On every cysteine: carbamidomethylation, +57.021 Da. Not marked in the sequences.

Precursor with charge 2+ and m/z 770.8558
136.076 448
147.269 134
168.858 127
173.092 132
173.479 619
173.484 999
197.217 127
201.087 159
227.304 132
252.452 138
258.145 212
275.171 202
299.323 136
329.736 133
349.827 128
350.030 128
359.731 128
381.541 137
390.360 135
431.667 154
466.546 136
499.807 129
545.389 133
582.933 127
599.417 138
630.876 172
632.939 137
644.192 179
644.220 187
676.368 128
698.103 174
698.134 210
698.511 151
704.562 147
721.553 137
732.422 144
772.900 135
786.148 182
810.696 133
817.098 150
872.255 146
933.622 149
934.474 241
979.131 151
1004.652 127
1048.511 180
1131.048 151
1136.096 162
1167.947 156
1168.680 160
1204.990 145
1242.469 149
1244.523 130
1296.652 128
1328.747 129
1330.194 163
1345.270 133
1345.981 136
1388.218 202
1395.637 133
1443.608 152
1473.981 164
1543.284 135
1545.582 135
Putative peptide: AEYENGNQNFVQK (very likely)
Modifications: none
Molecular formula: C66H97N19O24
Monoisotopic mass: 1539.6954 Da
Share of listed intensity explained: 14%
Bond coverage: 4 of 12
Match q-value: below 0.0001
Source protein: Ubiquitin thioesterase (CHLRE_10g441500v5, A8IIC5)
Residues: 55-67
Species: Chlamydomonas reinhardtii
Neutral mass: 1539.697 Da
Stretches of unproven order: A1-E2, Y3-E4, G6-V11, Q12-K13
Identified fragments: 136.076 -> imm. Y, 173.092 -> a2+, 201.087 -> b2+, 258.145 -> y2-NH3+, 275.171 -> y2+, 934.474 -> y8+, 1048.511 -> y9+

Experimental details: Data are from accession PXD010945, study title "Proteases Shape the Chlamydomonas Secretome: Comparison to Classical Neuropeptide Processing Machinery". Sample from Chlamydomonas reinhardtii. Conditions of this sample: material: soluble secretome of mating gametes; extract: SDS-PAGE gel slice, tryptic digest. Digestion protease: trypsin. Mass spectrometer Orbitrap Fusion, fragmentation HCD.